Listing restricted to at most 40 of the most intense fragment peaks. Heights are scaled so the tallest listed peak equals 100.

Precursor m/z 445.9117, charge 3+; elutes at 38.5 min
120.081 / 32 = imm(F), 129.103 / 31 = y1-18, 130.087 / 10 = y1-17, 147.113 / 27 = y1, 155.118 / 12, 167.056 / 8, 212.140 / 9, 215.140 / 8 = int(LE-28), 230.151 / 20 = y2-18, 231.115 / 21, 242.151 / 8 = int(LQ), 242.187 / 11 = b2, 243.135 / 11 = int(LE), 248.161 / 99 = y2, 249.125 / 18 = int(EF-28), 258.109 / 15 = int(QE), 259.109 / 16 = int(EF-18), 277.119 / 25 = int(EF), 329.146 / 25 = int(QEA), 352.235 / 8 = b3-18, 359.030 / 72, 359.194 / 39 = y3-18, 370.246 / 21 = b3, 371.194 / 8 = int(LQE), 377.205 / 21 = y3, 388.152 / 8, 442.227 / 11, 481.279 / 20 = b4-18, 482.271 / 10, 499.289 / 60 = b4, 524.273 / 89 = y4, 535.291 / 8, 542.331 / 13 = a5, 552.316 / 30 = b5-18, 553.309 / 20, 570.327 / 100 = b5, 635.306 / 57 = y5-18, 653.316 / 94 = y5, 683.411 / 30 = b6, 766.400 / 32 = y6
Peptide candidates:
1. KLQEALEFETK (confidence 0.99)
Matched intensity: 84%
Taxon: Homo sapiens
Precursor neutral mass: 1334.713 Da

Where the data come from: The material is from Homo sapiens. Protein digestion was performed with trypsin. The method of fragmentation was HCD.